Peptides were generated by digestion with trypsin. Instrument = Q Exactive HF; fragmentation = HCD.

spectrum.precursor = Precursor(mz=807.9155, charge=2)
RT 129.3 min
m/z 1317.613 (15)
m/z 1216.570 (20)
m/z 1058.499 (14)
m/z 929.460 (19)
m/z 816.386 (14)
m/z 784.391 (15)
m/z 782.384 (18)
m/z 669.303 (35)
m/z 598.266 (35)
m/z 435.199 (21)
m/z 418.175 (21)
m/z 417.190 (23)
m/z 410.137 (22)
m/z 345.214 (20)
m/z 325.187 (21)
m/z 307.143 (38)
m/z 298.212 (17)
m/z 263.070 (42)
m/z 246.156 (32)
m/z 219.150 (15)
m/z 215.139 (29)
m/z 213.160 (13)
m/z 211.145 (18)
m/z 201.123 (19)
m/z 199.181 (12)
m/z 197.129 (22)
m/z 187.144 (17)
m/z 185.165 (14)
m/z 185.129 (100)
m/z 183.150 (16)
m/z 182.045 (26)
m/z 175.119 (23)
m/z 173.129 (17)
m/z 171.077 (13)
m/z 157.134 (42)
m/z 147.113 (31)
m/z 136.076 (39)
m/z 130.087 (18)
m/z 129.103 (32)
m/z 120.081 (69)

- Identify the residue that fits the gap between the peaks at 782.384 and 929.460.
  That is a gap of 147.076, so it matches phenylalanine (F) (residue mass 147.068).

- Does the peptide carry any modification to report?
  Yes, the peptide is modified: carbamidomethylation on C13.

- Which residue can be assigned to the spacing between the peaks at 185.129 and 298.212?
  A gap of 113.083 fits leucine or isoleucine (L/I), residue mass 113.084.

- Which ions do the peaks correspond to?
  y_1 147.113, y_2 307.143, y_3 435.199, y_4 598.266, y_5 669.303, y_6 782.384, y_7 929.460, y_8 1058.499, y_10 1216.570, y_11 1317.613, b_2 185.129, b_3 298.212, y_1-H2O 129.103, y_1-NH3 130.087, y_3-H2O 417.190, y_3-NH3 418.175, a_2 157.134, internal LT-CO 187.144, internal LT-H2O 197.129, internal LT 215.139, imm F 120.081, imm Y 136.076

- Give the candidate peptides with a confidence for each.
  * IALTSAEFLAYQC[Carbamidomethyl]K | 99%

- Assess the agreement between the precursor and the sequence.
  Theoretical m/z 807.9134; mass error +2.5 ppm.

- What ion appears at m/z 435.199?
  m/z: 435.199 | Ion: y_3 | Description: the last 3 residues (QCK), charge 1+

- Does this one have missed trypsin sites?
  Missed cleavages: none.

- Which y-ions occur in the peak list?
  y1, y2, y3, y4, y5, y6, y7, y8, y10 and y11.